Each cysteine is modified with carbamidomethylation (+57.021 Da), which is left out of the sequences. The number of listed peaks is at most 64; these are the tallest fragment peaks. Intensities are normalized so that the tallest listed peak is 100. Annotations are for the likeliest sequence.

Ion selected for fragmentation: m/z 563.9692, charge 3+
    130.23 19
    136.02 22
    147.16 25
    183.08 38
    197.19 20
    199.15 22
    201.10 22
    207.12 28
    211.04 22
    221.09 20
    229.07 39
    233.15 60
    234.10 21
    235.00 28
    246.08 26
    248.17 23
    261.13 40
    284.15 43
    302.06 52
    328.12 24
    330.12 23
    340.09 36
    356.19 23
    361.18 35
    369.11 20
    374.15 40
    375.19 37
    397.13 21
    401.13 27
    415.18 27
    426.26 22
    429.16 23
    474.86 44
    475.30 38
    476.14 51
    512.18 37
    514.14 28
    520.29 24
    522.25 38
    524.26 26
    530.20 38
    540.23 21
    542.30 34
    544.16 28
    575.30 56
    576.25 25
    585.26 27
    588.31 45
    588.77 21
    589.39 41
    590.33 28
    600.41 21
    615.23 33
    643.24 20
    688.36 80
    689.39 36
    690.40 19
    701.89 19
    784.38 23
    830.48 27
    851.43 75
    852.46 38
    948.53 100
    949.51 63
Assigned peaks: 136.02 [imm(Y)] | 147.16 [y1+] | 201.10 [a2+] | 211.04 [b2-H2O+] | 229.07 [b2+] | 248.17 [y2+] | 330.12 [a3+] | 340.09 [b3-H2O+] | 361.18 [y3+] | 397.13 [b4-H2O+] | 415.18 [b4+] | 426.26 [y7++] | 474.86 [y8++] | 476.14 [y4+] | 512.18 [b5-H2O+] | 524.26 [y9++] | 530.20 [b5+] | 575.30 [y5+] | 576.25 [y5+ 13C] | 643.24 [b6+] | 688.36 [y6+] | 689.39 [y6+ 13C] | 851.43 [y7+] | 852.46 [y7+ 13C] | 948.53 [y8+] | 949.51 [y8+ 13C]
Best match: EVEGDLVPYLVDLTK, almost certain
Formula: C77H124N16O26
Backbone bonds with an ion: 12 of 14
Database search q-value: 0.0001
Protein: S-(hydroxymethyl)glutathione dehydrogenase (Tery_2840, Q110R0)
Residues: 240-254
Taxon: Trichodesmium erythraeum
Measured neutral mass: 1688.886 Da
Residues the ladder does not order: E1-V2, E3-G4

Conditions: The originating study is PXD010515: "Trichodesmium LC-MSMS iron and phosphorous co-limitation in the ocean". The sample was sourced from Trichodesmium erythraeum IMS101. Recorded for this sample: strain: IMS101. For digestion, trypsin was used. The instrument used was Orbitrap Fusion. Fragment tolerance: 0.5 m/z.